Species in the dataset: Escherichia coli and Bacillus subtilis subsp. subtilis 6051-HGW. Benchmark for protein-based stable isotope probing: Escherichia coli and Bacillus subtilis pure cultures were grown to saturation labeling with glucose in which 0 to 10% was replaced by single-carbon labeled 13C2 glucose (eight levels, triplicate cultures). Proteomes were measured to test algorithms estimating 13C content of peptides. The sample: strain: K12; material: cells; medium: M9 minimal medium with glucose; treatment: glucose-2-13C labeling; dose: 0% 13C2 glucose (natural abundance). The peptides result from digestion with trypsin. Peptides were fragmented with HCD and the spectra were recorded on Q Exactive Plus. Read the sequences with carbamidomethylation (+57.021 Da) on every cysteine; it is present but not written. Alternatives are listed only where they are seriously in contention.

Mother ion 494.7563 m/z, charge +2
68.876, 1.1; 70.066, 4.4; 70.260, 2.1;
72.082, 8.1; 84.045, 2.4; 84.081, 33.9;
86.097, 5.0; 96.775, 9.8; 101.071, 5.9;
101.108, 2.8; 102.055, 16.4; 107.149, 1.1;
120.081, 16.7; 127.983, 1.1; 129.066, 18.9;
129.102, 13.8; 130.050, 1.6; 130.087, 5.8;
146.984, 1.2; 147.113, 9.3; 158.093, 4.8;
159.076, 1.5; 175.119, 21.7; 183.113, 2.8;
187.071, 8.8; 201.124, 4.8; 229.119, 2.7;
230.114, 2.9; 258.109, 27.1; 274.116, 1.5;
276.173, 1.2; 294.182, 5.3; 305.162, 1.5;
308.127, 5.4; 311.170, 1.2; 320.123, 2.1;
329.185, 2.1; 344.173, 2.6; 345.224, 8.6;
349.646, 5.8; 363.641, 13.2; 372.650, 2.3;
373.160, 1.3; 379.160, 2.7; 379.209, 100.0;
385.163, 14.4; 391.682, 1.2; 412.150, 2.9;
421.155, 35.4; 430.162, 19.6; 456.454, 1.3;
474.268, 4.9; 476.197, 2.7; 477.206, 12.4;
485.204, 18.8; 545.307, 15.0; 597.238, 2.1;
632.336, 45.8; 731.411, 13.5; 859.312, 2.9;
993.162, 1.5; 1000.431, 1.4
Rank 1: AGEVSAEGLR 99%
Mods: none
Elemental formula: C40H69N13O16
Calculated monoisotopic mass: 987.4985 Da
Precursor error: -0.5 ppm
Organism: Escherichia coli
Observed mass: 987.498 Da
Residues whose order the peaks leave open: A1-G2, G8-L9
Peak assignments: 175.12 (y1) | 345.22 (y3) | 474.27 (y4) | 545.31 (y5) | 632.34 (y6) | 731.41 (y7) | 129.07 (b2) | 258.11 (b3) | 158.09 (y1-NH3) | 101.07 (a2) | 230.11 (a3) | 72.08 (immonium V) | 84.05 (immonium E-H2O) | 86.10 (immonium L/I) | 102.06 (immonium E)